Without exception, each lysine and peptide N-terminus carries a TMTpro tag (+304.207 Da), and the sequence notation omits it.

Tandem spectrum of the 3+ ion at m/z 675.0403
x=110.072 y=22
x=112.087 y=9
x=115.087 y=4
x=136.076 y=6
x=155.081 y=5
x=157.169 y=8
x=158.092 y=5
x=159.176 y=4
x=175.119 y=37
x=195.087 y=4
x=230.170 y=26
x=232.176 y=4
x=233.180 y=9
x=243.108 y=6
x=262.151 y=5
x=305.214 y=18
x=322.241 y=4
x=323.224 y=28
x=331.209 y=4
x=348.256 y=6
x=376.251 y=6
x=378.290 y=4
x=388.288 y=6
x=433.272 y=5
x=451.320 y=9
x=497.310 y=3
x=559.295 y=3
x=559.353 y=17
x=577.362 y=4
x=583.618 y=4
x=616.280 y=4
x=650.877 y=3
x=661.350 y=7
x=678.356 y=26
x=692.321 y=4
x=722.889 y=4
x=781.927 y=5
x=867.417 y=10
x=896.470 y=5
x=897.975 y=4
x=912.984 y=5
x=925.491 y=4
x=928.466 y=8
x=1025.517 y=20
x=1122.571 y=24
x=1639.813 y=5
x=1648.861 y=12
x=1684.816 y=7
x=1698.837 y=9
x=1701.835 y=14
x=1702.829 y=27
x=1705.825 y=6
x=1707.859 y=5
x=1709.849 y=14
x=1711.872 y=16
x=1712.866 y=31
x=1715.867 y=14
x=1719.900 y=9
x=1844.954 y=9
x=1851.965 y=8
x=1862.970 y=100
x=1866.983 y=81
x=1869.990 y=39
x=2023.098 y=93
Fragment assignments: 175.119 = y(1) +R | 262.151 = y(2) +S | 867.417 = y(9) | 376.251 = b(1) +A | 433.272 = b(2) +G | 650.877 = b(8)^2 | 158.092 = y(1)-NH3 | 348.256 = a(1) | 2023.098 = p | 112.087 = imm R-NH3 | 305.214 = cleaved tag
Putative IDs:
  AGFGSKGSSSSVTSR - 0.90
PTMs: only the fixed ones | Theoretical neutral mass: 2022.0991 Da | Error: -0.0 ppm | Share of listed intensity explained: 22% | Bonds covered: 6 of 14 | Taxon: Homo sapiens | Observed mass: 2022.099 Da

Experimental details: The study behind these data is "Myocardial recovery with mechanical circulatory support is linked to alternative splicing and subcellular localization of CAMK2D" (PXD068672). In terms of species, the sample is from Homo sapiens. The study looks for molecular signatures of myocardial recovery after left ventricular assist device (LVAD) support in heart failure. Paired pre- and post-LVAD left ventricular samples from responders and non-responders, plus non-failing control hearts, were profiled by TMTpro quantitative proteomics and phosphoproteomics. The proteins had been digested by trypsin. These spectra were measured on Q Exactive HF-X. Multiply charged fragments may be listed at their singly charged m/z, since the data were charge-deconvoluted.